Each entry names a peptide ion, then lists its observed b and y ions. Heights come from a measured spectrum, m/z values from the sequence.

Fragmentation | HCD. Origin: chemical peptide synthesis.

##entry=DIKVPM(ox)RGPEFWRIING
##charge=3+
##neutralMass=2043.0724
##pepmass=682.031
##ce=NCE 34
190.082 <3.8%> = y2
229.118 <11.6%> = b2
303.166 <0.8%> = y3
357.213 <10.7%> = b3
456.282 <30.8%> = b4
566.301 <0.7%> = y9^2
570.298 <0.7%> = b10^2
572.352 <1.0%> = y5
643.832 <1.0%> = b11^2
672.862 <4.2%> = y11^2
700.370 <2.2%> = b6
746.380 <3.1%> = y12^2
758.431 <3.2%> = y6
794.906 <100.0%> = y13^2
844.440 <32.4%> = y14^2
905.499 <4.4%> = y7
908.488 <17.4%> = y15^2
1131.595 <2.4%> = y9
1188.616 <4.4%> = y10

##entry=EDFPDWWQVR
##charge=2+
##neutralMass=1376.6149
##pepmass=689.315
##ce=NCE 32
175.119 <15.4%> = y1
245.077 <54.0%> = b2
274.187 <10.6%> = y2
387.706 <0.7%> = y5^2
392.145 <4.3%> = b3
402.246 <21.7%> = y3
489.198 <0.7%> = b4
493.746 <61.4%> = y7^2
567.280 <15.1%> = y8^2
588.325 <38.8%> = y4
604.225 <0.5%> = b5
774.405 <47.0%> = y5
790.304 <0.7%> = b6
889.432 <37.2%> = y6
986.484 <100.0%> = y7
1133.553 <6.2%> = y8
1248.580 <1.2%> = y9

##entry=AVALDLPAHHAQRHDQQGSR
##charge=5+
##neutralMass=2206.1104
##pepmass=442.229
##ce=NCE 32
171.113 <22.8%> = b2
175.119 <3.8%> = y1
242.150 <5.2%> = b3
319.172 <3.0%> = y3
440.549 <6.8%> = y11^3
447.231 <2.0%> = y4
486.235 <29.9%> = y12^3
492.242 <2.3%> = y8^2
509.914 <9.1%> = y13^3
542.265 <100.0%> = y14^3
556.271 <5.2%> = y9^2
575.290 <15.5%> = y5
579.960 <21.0%> = y15^3
591.790 <30.7%> = y10^2
618.302 <18.8%> = y16^3
655.997 <3.3%> = y17^3
660.319 <49.4%> = y11^2
690.317 <3.2%> = y6
728.849 <19.7%> = y12^2
764.367 <16.3%> = y13^2
812.894 <41.0%> = y14^2
827.375 <3.5%> = y7
926.949 <2.5%> = y16^2

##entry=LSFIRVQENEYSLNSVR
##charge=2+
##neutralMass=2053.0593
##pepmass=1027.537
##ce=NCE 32
175.119 <100.0%> = y1
201.123 <11.9%> = b2
274.187 <14.1%> = y2
348.192 <25.4%> = b3
361.219 <19.3%> = y3
461.276 <7.3%> = b4
475.262 <15.5%> = y4
544.298 <2.8%> = b9^2
588.346 <9.7%> = y5
608.820 <9.0%> = b10^2
617.377 <33.6%> = b5
675.378 <22.9%> = y6
690.351 <4.6%> = b11^2
716.445 <10.1%> = b6
733.867 <3.2%> = b12^2
797.403 <9.0%> = y13^2
838.442 <54.5%> = y7
844.504 <15.2%> = b7
853.945 <9.8%> = y14^2
890.947 <3.8%> = b15^2
927.479 <11.9%> = y15^2
967.484 <14.5%> = y8
970.995 <3.9%> = y16^2
973.547 <38.2%> = b8
1081.527 <49.0%> = y9
1087.589 <13.1%> = b9
1210.570 <25.4%> = y10
1216.632 <42.7%> = b10
1338.628 <41.3%> = y11
1379.695 <13.8%> = b11
1437.697 <49.0%> = y12
1466.727 <15.9%> = b12
1579.812 <12.2%> = b13
1693.854 <7.3%> = b14
1780.886 <6.2%> = b15
1879.955 <13.1%> = b16

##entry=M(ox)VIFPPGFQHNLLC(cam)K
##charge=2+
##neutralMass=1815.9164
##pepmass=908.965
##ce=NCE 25
247.111 <22.3%> = b2
307.143 <4.8%> = y2
360.195 <63.1%> = b3
507.264 <26.5%> = b4
655.837 <58.0%> = y11^2
729.372 <36.7%> = y12^2
785.914 <4.4%> = y13^2
1116.562 <3.6%> = y9
1213.615 <15.3%> = y10
1310.667 <100.0%> = y11
1397.703 <8.5%> = b12
1457.736 <25.0%> = y12
1570.820 <4.1%> = y13

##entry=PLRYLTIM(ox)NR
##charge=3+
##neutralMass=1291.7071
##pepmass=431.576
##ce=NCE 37
175.119 <89.7%> = y1
184.126 <20.6%> = b3^2
211.144 <19.0%> = b2
265.658 <21.1%> = b4^2
275.144 <10.6%> = y4^2
289.162 <49.3%> = y2
322.200 <9.6%> = b5^2
367.245 <100.0%> = b3
372.724 <5.8%> = b6^2
436.197 <96.0%> = y3
502.784 <2.2%> = b8^2
530.309 <54.7%> = b4
541.792 <5.9%> = y8^2
549.281 <36.9%> = y4
598.334 <21.6%> = y9^2
643.393 <56.4%> = b5
650.329 <24.2%> = y5
744.440 <32.6%> = b6
763.413 <3.1%> = y6
857.524 <3.4%> = b7
926.476 <3.6%> = y7

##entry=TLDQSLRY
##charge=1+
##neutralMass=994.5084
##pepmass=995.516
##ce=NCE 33
215.139 <7.9%> = b2
330.166 <6.7%> = b3
338.182 <3.7%> = y2
451.266 <4.1%> = y3
458.225 <4.8%> = b4
538.298 <4.7%> = y4
545.257 <8.9%> = b5
658.341 <3.0%> = b6
666.357 <100.0%> = y5
781.384 <4.4%> = y6
814.442 <16.2%> = b7
894.468 <2.3%> = y7

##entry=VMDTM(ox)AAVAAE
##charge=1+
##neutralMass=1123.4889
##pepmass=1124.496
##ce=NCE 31
346.143 <9.1%> = b3
447.191 <17.6%> = b4
594.226 <20.2%> = b5
665.263 <53.7%> = b6
736.300 <100.0%> = b7
835.369 <24.7%> = b8
906.406 <12.2%> = b9

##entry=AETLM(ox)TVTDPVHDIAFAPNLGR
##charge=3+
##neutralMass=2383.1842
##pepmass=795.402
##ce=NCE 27
175.119 <3.0%> = y1
201.087 <26.2%> = b2
232.140 <2.7%> = y2
278.664 <4.3%> = y5^2
302.135 <38.2%> = b3
415.219 <12.0%> = b4
556.320 <44.7%> = y5
562.254 <8.2%> = b5
605.820 <29.5%> = y11^2
627.357 <21.9%> = y6
663.302 <4.7%> = b6
703.881 <61.7%> = y13^2
713.830 <6.8%> = b13^2
761.394 <25.1%> = y14^2
762.370 <6.3%> = b7
770.372 <4.0%> = b14^2
774.426 <42.3%> = y7
805.890 <2.7%> = b15^2
811.918 <68.5%> = y15^2
845.463 <41.3%> = y8
861.452 <42.0%> = y16^2
863.418 <2.9%> = b8
879.424 <2.4%> = b16^2
911.976 <100.0%> = y17^2
958.547 <11.7%> = y9
978.445 <4.4%> = b9
985.494 <92.9%> = y18^2
1042.036 <15.4%> = y19^2
1073.574 <14.7%> = y10
1092.560 <20.1%> = y20^2
1210.633 <7.2%> = y11
1406.754 <5.4%> = y13
1521.781 <2.0%> = y14

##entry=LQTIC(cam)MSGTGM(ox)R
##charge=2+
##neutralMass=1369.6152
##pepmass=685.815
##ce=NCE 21
175.119 <12.3%> = y1
242.150 <52.4%> = b2
343.198 <23.7%> = b3
565.244 <22.6%> = y10^2
629.273 <11.3%> = y11^2
755.317 <10.2%> = y7
915.348 <57.1%> = y8
1028.432 <26.9%> = y9
1129.480 <100.0%> = y10

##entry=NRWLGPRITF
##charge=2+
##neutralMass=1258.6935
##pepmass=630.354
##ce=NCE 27
166.086 <57.7%> = y1
267.134 <45.2%> = y2
271.151 <41.1%> = b2
440.749 <59.4%> = b7^2
457.231 <12.8%> = b3
497.291 <14.6%> = b8^2
547.815 <59.0%> = b9^2
570.315 <37.8%> = b4
573.333 <6.2%> = y9^2
627.336 <20.5%> = b5
633.372 <18.2%> = y5
690.393 <84.7%> = y6
803.477 <43.4%> = y7
989.557 <100.0%> = y8